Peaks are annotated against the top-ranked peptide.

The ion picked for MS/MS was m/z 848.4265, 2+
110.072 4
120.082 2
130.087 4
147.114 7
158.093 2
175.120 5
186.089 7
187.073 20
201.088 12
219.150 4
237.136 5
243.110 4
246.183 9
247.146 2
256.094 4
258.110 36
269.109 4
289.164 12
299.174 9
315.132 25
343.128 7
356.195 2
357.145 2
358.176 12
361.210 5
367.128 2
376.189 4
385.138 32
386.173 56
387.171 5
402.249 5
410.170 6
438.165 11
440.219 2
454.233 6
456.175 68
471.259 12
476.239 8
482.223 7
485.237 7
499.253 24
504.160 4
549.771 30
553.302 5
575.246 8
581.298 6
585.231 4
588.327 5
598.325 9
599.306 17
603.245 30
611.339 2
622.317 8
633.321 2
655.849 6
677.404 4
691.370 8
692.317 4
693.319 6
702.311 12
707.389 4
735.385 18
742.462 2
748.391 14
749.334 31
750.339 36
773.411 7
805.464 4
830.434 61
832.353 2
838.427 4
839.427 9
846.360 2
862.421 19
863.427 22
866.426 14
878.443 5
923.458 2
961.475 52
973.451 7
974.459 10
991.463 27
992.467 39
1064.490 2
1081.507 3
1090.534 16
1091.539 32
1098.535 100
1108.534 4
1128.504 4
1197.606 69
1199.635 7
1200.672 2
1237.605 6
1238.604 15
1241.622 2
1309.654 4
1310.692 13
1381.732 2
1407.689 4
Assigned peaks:
* 175.12 = y1
* 289.16 = y3
* 402.25 = y4
* 588.33 = y5
* 773.41 = y7
* 830.43 = y8
* 961.48 = y9
* 1098.54 = y10
* 549.77 = y10^2
* 1197.61 = y11
* 599.31 = y11^2
* 1310.69 = y12
* 655.85 = y12^2
* 1381.73 = y13
* 691.37 = y13^2
* 748.39 = y14^2
* 201.09 = b2
* 315.13 = b3
* 386.17 = b4
* 499.25 = b5
* 598.33 = b6
* 735.39 = b7
* 866.43 = b8
* 1108.53 = b11
* 1407.69 = b13
* 158.09 = y1-17
* 1081.51 = y10-17
* 581.30 = b6-17
* 358.18 = a4
* 471.26 = a5
* 707.39 = a7
* 838.43 = a8
* 839.43 = parent-18^2
* 186.09 = int. NA
* 237.14 = int. VH
* 243.11 = int. GGQ
* 269.11 = int. HM
* 299.17 = int. NAI
* 110.07 = Imm-H
Putative peptide: AENAIVHMGGQWLGGR
Confidence: near certain
Competing matches: none close
PTMs: none
Molecular formula: C73H114N24O21S
Precursor mass error: +4.3 ppm
Matched intensity: 50%
Order taken from the database: A1-E2, G10-Q11

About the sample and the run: Organism of origin: Homo sapiens. Tandem mass spectra were obtained by HCD.